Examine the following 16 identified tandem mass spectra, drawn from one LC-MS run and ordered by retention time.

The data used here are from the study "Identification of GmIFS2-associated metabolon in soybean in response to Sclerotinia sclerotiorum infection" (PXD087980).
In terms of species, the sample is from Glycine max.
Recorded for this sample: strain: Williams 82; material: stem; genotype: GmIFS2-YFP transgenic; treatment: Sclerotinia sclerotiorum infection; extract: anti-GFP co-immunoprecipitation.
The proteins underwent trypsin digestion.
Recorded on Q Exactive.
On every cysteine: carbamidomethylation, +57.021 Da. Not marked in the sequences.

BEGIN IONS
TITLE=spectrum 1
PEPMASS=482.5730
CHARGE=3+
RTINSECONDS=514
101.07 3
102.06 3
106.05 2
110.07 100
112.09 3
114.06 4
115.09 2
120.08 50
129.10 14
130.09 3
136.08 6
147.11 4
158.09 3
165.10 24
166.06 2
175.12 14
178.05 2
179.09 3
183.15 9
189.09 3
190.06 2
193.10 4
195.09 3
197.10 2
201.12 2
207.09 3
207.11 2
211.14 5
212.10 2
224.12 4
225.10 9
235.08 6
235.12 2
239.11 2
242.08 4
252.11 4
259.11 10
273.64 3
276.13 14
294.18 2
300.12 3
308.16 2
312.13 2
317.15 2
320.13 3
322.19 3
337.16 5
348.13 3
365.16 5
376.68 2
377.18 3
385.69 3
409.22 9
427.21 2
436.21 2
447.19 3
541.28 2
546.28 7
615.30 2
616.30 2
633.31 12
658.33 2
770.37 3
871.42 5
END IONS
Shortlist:
1. [Acetyl]-ANHPLTHSHSFR | 0.99
Mods: acetylation on the N-terminus | Molecular formula: C63H92N22O18 | Residues whose order the peaks leave open: N2-H3, P4-L5
Interpreted peaks:
110.07: imm H
120.08: imm F
175.12: y1
633.31: y5
409.22: y3
225.10: int HS
183.15: int PL-CO
546.28: y4
871.42: y7
365.16: b3
337.16: a3
211.14: int PL
114.06: b1
224.12: int NH-CO
252.11: int NH
770.37: y6
112.09: imm R-NH3
207.09: int HS-H2O
348.13: b3-NH3
322.19: y2
273.64: y4++
385.69: y6++
158.09: y1-NH3
376.68: y6-H2O++
541.28: y9++
239.11: int TH
436.21: y7++
197.10: int HS-CO
615.30: y5-H2O
427.21: y7-H2O++
235.12: int HP
312.13: int SHS
658.33: b6-H2O
308.16: y5-H2O++

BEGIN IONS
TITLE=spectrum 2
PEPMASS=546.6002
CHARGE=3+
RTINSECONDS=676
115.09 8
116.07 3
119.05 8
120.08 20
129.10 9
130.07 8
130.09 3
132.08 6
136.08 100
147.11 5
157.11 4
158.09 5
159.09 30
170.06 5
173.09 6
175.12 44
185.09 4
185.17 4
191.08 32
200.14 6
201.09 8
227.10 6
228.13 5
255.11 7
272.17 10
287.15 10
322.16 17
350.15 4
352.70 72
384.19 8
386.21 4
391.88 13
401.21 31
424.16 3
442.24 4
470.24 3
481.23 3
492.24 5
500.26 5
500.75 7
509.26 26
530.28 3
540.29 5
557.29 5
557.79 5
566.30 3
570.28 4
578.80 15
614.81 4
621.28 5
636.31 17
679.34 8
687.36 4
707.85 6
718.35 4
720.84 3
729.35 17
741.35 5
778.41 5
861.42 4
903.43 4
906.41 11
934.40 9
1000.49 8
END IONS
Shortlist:
1. YWDRPSEFRPER | 0.90
Mods: none | Molecular formula: C74H104N22O21 | Residues whose order the peaks leave open: P5-E7, F8-R9, P10-E11
Interpreted peaks:
136.08: imm Y
352.70: y5++
175.12: y1
401.21: y3
159.09: imm W
509.26: y8++
120.08: imm F
729.35: y11-NH3++
636.31: y10-NH3++
322.16: a2
578.80: y9-NH3++
391.88: y9+++
906.41: a7
934.40: b7
1000.49: y8-NH3
384.19: y3-NH3
500.75: y8-NH3++
227.10: int PE
500.26: y8-H2O++
621.28: b4
158.09: y1-NH3
492.24: y11+++
540.29: y4-NH3
350.15: b2
687.36: y5-NH3
185.09: int PS
157.11: y1-H2O
903.43: y7-NH3
530.28: int EFRP
470.24: int RPSE

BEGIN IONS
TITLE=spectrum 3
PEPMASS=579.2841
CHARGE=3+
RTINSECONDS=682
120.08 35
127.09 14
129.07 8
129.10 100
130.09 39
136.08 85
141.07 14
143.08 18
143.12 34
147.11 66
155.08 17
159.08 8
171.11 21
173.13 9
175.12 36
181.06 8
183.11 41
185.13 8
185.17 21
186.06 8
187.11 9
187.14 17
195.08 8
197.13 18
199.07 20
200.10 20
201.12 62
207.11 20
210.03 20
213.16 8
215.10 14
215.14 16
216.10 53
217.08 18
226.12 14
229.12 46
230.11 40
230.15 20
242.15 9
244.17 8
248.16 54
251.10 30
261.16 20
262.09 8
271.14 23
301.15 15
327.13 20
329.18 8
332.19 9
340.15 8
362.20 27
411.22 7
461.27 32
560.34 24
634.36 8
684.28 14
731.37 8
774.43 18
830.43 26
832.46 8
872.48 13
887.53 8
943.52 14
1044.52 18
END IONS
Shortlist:
1. LDTQAYGDHTCIITK | 0.90
Mods: only the fixed ones | Molecular formula: C74H118N20O26S | Residues whose order the peaks leave open: L1-D2, T3-Y6, G7-T10, C11-I13
Interpreted peaks:
129.10: y1-H2O
136.08: imm Y
147.11: y1
201.12: a2
248.16: y2
229.12: b2
130.09: y1-NH3
230.15: y2-H2O
1044.52: y9
301.15: int TQA
634.36: y5

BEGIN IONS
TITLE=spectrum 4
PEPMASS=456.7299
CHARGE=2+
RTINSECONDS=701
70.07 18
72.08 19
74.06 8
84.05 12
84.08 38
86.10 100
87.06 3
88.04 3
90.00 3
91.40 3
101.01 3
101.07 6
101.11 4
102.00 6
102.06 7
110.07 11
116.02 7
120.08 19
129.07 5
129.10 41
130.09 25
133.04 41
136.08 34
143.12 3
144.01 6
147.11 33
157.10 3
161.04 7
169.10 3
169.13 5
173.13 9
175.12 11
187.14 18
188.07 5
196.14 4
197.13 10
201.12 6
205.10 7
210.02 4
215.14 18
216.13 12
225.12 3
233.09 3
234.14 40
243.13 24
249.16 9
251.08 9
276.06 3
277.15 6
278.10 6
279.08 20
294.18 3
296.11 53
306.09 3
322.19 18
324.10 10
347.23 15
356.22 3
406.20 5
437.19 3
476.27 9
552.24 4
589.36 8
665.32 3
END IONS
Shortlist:
1. CYIELSK | 0.99
Mods: only the fixed ones | Molecular formula: C40H65N9O13S | Residues whose order the peaks leave open: C1-Y2
Interpreted peaks:
86.10: imm L/I
296.11: a2
129.10: y1-H2O
133.04: a1
234.14: y2
84.08: imm K-NH3
136.08: imm Y
147.11: y1
130.09: y1-NH3
243.13: int IE
215.14: int IE-CO
347.23: y3
84.05: imm E-H2O
216.13: y2-H2O
324.10: b2
173.13: int LS-CO
249.16: int YI-CO
476.27: y4
589.36: y5
102.06: imm E
277.15: int YI
201.12: int LS
406.20: int YIE
101.11: imm K
225.12: int IE-H2O
356.22: int IEL
306.09: b2-H2O
437.19: b3

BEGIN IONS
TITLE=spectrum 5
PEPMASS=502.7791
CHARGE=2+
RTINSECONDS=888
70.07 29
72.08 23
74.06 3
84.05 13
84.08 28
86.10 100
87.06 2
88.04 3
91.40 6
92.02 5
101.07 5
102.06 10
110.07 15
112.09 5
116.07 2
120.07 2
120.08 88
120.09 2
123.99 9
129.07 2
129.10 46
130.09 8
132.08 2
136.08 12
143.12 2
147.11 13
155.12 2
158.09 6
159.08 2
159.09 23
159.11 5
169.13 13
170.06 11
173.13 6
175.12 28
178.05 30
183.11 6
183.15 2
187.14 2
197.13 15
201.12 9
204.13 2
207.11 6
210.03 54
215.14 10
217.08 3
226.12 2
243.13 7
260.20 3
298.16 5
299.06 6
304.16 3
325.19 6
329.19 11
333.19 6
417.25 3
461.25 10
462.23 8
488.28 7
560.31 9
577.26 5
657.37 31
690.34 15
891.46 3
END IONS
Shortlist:
1. LSFPVQTGR | 0.99
Mods: none | Molecular formula: C45H73N13O13 | Residues whose order the peaks leave open: T7-G8
Interpreted peaks:
86.10: imm L/I
120.08: imm F
657.37: y6
70.07: imm P
175.12: y1
72.08: imm V
197.13: int PV
169.13: int PV-CO
84.05: imm Q-NH3
329.19: y6++
461.25: y4
560.31: y5
201.12: b2
333.19: y3
158.09: y1-NH3
325.19: int PVQ
173.13: a2
183.11: b2-H2O
101.07: imm Q
112.09: imm R-NH3
891.46: y8
74.06: imm T
159.08: int TG

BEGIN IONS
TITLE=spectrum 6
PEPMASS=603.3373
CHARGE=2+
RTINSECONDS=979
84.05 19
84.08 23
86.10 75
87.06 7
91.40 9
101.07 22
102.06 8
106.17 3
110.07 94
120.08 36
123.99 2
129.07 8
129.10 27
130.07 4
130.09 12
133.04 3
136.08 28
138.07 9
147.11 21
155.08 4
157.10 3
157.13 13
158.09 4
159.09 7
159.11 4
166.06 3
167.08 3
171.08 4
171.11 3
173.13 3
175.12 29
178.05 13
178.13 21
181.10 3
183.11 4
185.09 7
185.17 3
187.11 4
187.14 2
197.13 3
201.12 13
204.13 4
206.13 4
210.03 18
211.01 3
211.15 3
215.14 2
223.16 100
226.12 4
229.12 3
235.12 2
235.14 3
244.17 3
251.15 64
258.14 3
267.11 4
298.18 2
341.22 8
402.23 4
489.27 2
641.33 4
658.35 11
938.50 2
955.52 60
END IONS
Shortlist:
1. HLPSLPTLGDR | 0.85
2. another sequence or form | 0.15
Mods: none | Molecular formula: C53H88N16O16 | Residues whose order the peaks leave open: H1-L2, P3-L5, P6-D10
Interpreted peaks:
223.16: a2
110.07: imm H
86.10: imm L/I
251.15: b2
955.52: y9
175.12: y1
201.12: int SL
658.35: y6
185.09: int PS
158.09: y1-NH3
641.33: y6-NH3
183.11: int SL-H2O
171.11: int LG
167.08: int PS-H2O
157.10: int PS-CO
197.13: int TL-H2O
173.13: int SL-CO
211.15: int LP
187.14: int TL-CO
298.18: int LPS
938.50: y9-NH3
215.14: int TL

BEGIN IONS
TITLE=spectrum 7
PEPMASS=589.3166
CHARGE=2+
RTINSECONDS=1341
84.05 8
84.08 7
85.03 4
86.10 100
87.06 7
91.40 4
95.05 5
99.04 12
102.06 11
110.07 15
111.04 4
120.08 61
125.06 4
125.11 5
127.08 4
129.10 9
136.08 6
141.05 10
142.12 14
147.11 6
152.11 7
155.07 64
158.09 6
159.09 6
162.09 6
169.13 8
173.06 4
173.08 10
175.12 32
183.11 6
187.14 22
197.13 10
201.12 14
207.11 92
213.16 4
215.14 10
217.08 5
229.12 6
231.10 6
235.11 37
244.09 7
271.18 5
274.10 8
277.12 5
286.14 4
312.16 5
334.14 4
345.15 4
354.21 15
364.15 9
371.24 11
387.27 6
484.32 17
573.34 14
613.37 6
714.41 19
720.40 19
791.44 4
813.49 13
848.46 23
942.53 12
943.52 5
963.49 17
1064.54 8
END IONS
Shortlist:
1. LTDGAFGEVLR | 0.99
Mods: none | Molecular formula: C52H84N14O17 | Residues whose order the peaks leave open: G7-E8, V9-L10
Interpreted peaks:
86.10: imm L/I
120.08: imm F
175.12: y1
848.46: y8
187.14: a2
720.40: y6
963.49: y9
573.34: y5
102.06: imm E
197.13: b2-H2O
215.14: b2
84.05: imm E-H2O
1064.54: y10
274.10: int TDG
244.09: int DGA
387.27: y3
158.09: y1-NH3
271.18: y2-NH3
312.16: b3-H2O
791.44: y7
286.14: int GEV
334.14: int FGE

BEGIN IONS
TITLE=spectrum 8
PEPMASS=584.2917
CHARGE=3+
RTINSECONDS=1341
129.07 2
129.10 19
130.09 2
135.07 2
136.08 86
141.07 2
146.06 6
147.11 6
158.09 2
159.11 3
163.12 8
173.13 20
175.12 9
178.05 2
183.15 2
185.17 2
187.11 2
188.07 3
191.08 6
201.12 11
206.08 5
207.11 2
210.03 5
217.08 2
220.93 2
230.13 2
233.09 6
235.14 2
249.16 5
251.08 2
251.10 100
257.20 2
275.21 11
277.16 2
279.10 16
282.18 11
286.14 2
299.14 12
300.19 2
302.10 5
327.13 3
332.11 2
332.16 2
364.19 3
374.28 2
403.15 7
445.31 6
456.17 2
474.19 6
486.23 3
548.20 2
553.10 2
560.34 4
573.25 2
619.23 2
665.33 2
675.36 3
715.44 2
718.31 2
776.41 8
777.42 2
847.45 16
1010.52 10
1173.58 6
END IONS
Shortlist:
1. DYVSLYYATDDAVKK | 0.99
Mods: none | Molecular formula: C80H119N17O27 | Residues whose order the peaks leave open: D1-Y2, V3-L5
Interpreted peaks:
251.10: a2
136.08: imm Y
173.13: int SL-CO
129.10: y1-H2O
279.10: b2
847.45: y8
299.14: int YY-CO
201.12: int SL
275.21: y2
282.18: int VSL-H2O
1010.52: y9
776.41: y7
403.15: int ATDD
1173.58: y10
445.31: y4
147.11: y1
302.10: int DDA
249.16: int LY-CO
560.34: y5
364.19: int SLY
675.36: y6
159.11: int VS-CO
327.13: int YY
332.11: int TDD
187.11: int VS
130.09: y1-NH3
277.16: int LY
374.28: y3
300.19: int VSL
257.20: y2-H2O
217.08: int TD
286.14: int DAV

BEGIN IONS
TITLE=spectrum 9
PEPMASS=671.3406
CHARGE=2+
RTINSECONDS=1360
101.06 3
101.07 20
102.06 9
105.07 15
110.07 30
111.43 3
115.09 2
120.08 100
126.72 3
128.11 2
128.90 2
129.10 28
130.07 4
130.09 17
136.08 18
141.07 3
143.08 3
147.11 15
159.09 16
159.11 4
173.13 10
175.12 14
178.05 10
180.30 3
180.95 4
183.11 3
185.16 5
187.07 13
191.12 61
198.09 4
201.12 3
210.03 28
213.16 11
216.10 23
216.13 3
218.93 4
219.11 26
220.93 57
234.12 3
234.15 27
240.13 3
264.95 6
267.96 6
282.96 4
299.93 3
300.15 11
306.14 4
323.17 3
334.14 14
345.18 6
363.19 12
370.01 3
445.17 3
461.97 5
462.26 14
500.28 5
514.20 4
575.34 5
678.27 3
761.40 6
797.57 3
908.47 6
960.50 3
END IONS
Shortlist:
1. AFSQFGEIVESK | 0.99
Mods: none | Molecular formula: C61H92N14O20 | Residues whose order the peaks leave open: A1-F2, G6-E7
Interpreted peaks:
120.08: imm F
191.12: a2
129.10: y1-H2O
234.15: y2
219.11: b2
216.10: int SQ
101.07: imm Q
130.09: y1-NH3
147.11: y1
334.14: int FGE
462.26: y4
187.07: int GE
363.19: y3
213.16: int IV
300.15: int GEI
102.06: imm E
908.47: y8
345.18: y3-H2O
761.40: y7
575.34: y5
185.16: int IV-CO
198.09: int SQ-H2O
306.14: b3
216.13: y2-H2O

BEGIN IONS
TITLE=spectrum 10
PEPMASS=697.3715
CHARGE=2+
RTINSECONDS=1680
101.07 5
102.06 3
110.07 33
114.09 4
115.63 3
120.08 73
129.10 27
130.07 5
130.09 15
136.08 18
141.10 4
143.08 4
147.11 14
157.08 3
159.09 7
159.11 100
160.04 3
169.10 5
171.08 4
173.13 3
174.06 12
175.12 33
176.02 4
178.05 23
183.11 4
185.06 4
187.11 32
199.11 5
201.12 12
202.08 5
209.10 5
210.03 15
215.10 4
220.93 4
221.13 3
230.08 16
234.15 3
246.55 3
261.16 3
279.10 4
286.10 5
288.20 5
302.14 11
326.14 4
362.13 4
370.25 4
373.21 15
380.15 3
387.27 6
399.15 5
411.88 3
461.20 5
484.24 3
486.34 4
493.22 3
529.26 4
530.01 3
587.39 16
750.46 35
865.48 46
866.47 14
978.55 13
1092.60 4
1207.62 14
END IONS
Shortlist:
1. SVDNIDYTVVLR | 0.99
Mods: none | Molecular formula: C61H100N16O21 | Residues whose order the peaks leave open: S1-V2
Interpreted peaks:
159.11: a2
865.48: y7
750.46: y6
175.12: y1
187.11: b2
136.08: imm Y
230.08: int DN
587.39: y5
1207.62: y10
978.55: y8
201.12: int TV
302.14: b3
387.27: y3
202.08: int DN-CO
169.10: b2-H2O
288.20: y2
399.15: b4-NH3
486.34: y4
215.10: int VD
1092.60: y9
529.26: b5
183.11: int TV-H2O
279.10: int DY
370.25: y3-NH3
173.13: int TV-CO

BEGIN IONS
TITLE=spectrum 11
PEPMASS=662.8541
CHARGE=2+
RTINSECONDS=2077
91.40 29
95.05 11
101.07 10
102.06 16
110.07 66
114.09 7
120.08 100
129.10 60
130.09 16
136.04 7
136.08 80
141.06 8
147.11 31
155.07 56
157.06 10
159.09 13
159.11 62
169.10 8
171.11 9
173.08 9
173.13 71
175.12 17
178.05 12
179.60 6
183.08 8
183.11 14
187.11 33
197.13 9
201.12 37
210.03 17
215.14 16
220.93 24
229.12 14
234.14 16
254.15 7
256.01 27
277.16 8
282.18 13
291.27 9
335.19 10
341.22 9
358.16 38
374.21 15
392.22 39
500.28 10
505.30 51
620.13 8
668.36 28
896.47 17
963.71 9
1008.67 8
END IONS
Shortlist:
1. VSLEDLYLGTSK | 0.99
Mods: none | Molecular formula: C59H97N13O21 | Residues whose order the peaks leave open: V1-S2, L3-E4, D5-L6
Interpreted peaks:
136.08: imm Y
159.11: a2
129.10: y1-H2O
505.30: y5
392.22: y4
358.16: int LED
187.11: b2
147.11: y1
668.36: y6
896.47: y8
102.06: imm E
130.09: y1-NH3
234.14: y2
374.21: y4-H2O
282.18: b3-H2O
335.19: y3
169.10: b2-H2O

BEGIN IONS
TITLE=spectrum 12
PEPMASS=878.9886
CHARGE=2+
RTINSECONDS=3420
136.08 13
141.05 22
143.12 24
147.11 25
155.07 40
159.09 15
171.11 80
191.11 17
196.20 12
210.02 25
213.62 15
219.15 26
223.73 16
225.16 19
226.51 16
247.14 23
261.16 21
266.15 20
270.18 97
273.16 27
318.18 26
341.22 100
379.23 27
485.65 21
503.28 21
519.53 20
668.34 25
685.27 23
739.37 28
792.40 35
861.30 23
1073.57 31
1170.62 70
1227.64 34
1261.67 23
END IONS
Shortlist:
1. GIVFLGPPAISMAALGDK | 0.90
Mods: none | Molecular formula: C81H133N19O22S | Residues whose order the peaks leave open: G1-I2, F4-L5, P8-I10, S11-A13, A14-D17
Interpreted peaks:
270.18: b3
171.11: b2
1170.62: y12
792.40: y8
1227.64: y13
1073.57: y11
379.23: int PPAI
318.18: int FLG
147.11: y1
143.12: a2
503.28: y5
266.15: int PPA

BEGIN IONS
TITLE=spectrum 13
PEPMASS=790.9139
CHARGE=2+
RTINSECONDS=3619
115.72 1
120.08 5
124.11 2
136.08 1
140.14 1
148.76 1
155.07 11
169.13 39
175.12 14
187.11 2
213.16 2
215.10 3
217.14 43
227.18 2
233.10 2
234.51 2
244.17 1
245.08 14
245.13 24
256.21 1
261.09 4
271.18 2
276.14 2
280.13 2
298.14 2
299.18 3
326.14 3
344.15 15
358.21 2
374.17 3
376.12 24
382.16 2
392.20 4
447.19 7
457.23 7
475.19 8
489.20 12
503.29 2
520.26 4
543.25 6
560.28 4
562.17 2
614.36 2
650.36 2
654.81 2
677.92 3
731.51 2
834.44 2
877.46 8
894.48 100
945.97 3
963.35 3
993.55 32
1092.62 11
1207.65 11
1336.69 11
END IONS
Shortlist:
1. LMEDVVPFFQSLR | 0.99
Mods: none | Molecular formula: C73H113N17O20S | Residues whose order the peaks leave open: L1-M2, P7-F8, Q10-L12
Interpreted peaks:
894.48: y7
217.14: a2
993.55: y8
376.12: int MED
245.13: b2
344.15: int EDV
245.08: int ED
175.12: y1
489.20: b4
1336.69: y11
1092.62: y9
1207.65: y10
877.46: y7-NH3
475.19: int MEDV
120.08: imm F
392.20: int PFF
261.09: int ME
520.26: int PFFQ
326.14: int EDV-H2O
374.17: b3
215.10: int DV
650.36: y5
503.29: y4
358.21: y3-NH3
187.11: int DV-CO
233.10: int ME-CO
276.14: int FQ

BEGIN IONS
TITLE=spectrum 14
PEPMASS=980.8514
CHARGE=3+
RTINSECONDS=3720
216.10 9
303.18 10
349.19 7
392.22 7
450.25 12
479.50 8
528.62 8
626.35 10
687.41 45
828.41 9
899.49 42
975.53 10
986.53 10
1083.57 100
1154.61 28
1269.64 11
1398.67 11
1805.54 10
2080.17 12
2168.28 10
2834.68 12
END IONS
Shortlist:
1. YGKPLSLSQIVENIEDAPSPDASLLQR | 0.90
Mods: none | Molecular formula: C129H210N34O44 | Residues whose order the peaks leave open: Y1-K3, P4-E15, P20-D21, A22-L25, Q26-R27
Interpreted peaks:
1083.57: y10
687.41: y6
899.49: y8
1154.61: y11
450.25: y8++
1269.64: y12
303.18: y2
626.35: int PLSLSQ
986.53: y9
216.10: int SQ
349.19: b3

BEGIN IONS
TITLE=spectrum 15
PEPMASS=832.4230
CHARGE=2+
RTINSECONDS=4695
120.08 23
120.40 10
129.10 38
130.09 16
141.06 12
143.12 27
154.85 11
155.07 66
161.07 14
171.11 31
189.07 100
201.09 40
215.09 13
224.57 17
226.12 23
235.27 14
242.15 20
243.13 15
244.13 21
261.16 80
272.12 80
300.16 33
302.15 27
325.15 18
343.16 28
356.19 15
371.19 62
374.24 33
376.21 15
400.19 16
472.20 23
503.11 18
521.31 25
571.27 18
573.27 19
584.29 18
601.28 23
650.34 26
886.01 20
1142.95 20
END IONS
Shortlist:
1. MGLEAAVEAAAEFLNK | 0.90
Mods: none | Molecular formula: C73H118N18O24S | Residues whose order the peaks leave open: M1-G2, E4-A6, V7-A11, N15-K16
Interpreted peaks:
189.07: b2
261.16: y2
272.12: int EAA
371.19: int GLEA
129.10: y1-H2O
300.16: int GLE
374.24: y3
343.16: int EAAA
302.15: b3
650.34: y5
521.31: y4
120.08: imm F
244.13: y2-NH3
242.15: int AAV
573.27: b6
130.09: y1-NH3
161.07: a2

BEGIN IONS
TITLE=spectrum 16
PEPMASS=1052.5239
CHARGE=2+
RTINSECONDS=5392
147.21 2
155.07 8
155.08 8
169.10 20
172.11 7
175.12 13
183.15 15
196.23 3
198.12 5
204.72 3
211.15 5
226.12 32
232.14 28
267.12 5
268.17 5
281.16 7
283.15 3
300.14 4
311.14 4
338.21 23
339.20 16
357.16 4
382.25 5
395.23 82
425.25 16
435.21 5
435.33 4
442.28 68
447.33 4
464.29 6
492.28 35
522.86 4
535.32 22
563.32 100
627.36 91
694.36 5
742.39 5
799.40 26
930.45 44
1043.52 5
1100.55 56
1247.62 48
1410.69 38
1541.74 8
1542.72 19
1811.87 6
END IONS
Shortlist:
1. [Gln->pyro-Glu]-QLIGPAMYFGLMGDGQPIGR | 0.99
Mods: cyclisation to pyroglutamate on the N-terminus | Molecular formula: C95H146N24O26S2 | Residues whose order the peaks leave open: Q1-I3, G15-Q16, P17-I18
Interpreted peaks:
563.32: b6
627.36: y6
395.23: b4
442.28: y4
1100.55: y11
1247.62: y12
930.45: y9
1410.69: y13
492.28: b5
226.12: int QP
232.14: y2
799.40: y8
338.21: b3
535.32: a6
169.10: int PA
425.25: y4-NH3
339.20: int QPI
183.15: int PI-CO
175.12: y1
155.08: int GP
1541.74: y14
464.29: a5
742.39: y7
211.15: int PI
1043.52: y10
694.36: b7
198.12: int QP-CO
268.17: int IGP
300.14: int PAM
357.16: int GPAM